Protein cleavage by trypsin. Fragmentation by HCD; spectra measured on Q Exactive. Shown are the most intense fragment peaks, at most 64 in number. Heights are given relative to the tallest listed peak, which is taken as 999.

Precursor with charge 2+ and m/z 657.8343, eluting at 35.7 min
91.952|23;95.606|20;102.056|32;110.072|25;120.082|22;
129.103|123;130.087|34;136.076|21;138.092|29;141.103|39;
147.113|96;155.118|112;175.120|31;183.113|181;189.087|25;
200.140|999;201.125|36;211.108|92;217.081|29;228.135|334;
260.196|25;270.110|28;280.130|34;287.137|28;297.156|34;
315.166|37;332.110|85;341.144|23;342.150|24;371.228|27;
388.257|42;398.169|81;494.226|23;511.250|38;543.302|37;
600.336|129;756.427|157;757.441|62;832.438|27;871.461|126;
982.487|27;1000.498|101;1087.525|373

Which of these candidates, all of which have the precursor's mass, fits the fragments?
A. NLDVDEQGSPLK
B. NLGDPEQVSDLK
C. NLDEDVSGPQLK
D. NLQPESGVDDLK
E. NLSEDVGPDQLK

It's E: NLSEDVGPDQLK.

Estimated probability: 99%
Peaks accounted for: 102.056 imm. E, 129.103 y1-H2O, 130.087 y1-NH3, 147.113 y1, 183.113 internal LS-H2O, 189.087 internal SE-CO, 200.140 a2, 201.125 internal LS, 211.108 b2-NH3, 217.081 internal SE, 228.135 b2, 260.196 y2, 270.110 internal GPD, 297.156 b3-H2O, 315.166 b3, 332.110 internal SED, 341.144 internal PDQ, 371.228 y3-NH3, 388.257 y3, 398.169 internal GPDQ, 600.336 y5, 756.427 y7, 871.461 y8, 982.487 y9-H2O, 1000.498 y9, 1087.525 y10